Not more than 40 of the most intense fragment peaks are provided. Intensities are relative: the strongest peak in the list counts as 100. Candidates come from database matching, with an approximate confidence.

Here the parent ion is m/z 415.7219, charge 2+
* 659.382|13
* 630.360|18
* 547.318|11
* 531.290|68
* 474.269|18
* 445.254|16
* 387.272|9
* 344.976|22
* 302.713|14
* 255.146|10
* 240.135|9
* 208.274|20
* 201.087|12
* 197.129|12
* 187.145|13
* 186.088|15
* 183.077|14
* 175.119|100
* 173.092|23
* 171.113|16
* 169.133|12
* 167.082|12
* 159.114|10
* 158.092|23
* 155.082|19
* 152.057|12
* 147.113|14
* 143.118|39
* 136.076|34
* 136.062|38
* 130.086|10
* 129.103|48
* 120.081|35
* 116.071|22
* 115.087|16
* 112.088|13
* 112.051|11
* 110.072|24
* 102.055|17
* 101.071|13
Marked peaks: 175.119 is y1 +R; 474.269 is y4 +GLE; 531.290 is y5 +G; 630.360 is y6 +V; 201.087 is b2 +EA; 158.092 is y1-NH3; 183.077 is b2-H2O; 102.055 is a1; 173.092 is a2; 112.088 is imm. R-NH3
Peptide call: EAVGGLER
Confidence in the match: 98%
Could also be: -
Modifications: none; Formula: C34H59N11O13; Calculated monoisotopic mass: 829.4294 Da; Matched intensity: 36%; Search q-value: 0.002; Organism: Neurospora crassa

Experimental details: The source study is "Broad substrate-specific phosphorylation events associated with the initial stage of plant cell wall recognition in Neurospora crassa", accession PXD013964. Organism: Neurospora crassa. The sample: strain: FGSC 2489; genotype: wild type; medium: Vogel's salts, pre-grown on 2% sucrose; treatment: glucomannodextrins; dose: 2 mM; time: 2 minute; extract: IMAC phosphopeptide enrichment. Protease: trypsin. Which instrument? Q Exactive.